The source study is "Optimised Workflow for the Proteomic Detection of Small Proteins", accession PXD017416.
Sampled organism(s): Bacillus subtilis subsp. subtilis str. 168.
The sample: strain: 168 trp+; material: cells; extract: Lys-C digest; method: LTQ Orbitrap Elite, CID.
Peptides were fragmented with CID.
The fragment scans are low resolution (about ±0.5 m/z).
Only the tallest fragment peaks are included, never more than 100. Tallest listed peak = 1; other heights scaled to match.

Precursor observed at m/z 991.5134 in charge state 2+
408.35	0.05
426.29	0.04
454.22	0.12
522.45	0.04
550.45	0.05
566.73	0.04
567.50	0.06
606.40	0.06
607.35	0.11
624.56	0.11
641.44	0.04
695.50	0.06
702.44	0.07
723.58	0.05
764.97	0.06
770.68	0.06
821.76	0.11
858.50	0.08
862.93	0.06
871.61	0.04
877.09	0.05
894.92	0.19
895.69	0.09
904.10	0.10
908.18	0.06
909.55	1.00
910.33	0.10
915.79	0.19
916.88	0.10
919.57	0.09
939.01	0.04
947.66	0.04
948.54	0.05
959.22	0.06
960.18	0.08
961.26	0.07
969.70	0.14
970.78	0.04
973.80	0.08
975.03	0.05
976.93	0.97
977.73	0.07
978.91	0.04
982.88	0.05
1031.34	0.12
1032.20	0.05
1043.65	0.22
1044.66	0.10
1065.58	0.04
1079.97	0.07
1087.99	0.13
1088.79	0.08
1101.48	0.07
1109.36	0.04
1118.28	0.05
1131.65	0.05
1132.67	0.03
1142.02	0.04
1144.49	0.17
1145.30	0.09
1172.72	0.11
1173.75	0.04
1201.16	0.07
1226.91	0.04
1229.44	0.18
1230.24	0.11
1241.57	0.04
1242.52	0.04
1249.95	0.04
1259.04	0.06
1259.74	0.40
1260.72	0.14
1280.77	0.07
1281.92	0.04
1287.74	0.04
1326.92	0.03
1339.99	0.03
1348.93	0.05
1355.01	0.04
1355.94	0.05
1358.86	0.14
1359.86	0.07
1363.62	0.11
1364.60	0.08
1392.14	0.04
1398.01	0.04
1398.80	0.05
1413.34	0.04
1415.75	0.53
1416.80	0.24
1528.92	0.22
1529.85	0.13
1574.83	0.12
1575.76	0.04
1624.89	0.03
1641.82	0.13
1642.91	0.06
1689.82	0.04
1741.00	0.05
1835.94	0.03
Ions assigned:
- 408.35: y4
- 702.44: y6 +YM
- 858.50: y7 +R
- 915.79: y8 +G
- 1043.65: y10 +GA
- 1172.72: y11 +E
- 1259.74: y12 +S
- 1358.86: y13 +V
- 1415.75: y14 +G
- 1528.92: y15 +L
- 1641.82: y16 +I
- 821.76: y16++
- 1741.00: y17 +V
- 919.57: y18++ +P
- 454.22: b4
- 567.50: b5 +L
- 624.56: b6 +G
- 723.58: b7 +V
- 1280.77: b13
- 1574.83: b15 +YM
- 1835.94: b18 +GGF
- 969.70: y9-NH3
- 1398.80: y14-NH3
- 1624.89: y16-NH3
- 606.40: b6-H2O
- 909.55: b18-H2O++
- 426.29: a4
- 695.50: a7
- 916.88: y8 isotope
- 970.78: y9-NH3 isotope
- 1044.66: y10 isotope
- 1173.75: y11 isotope
- 1260.72: y12 isotope
- 1281.92: b13 isotope
- 1359.86: y13 isotope
- 1416.80: y14 isotope
- 1529.85: y15 isotope
- 1575.76: b15 isotope
- 1642.91: y16 isotope
Suggested sequence: (cam)-SPVILGVSEGAGRYMGGFK, 70%; else other, 30%
Observed mass: 1981.012 Da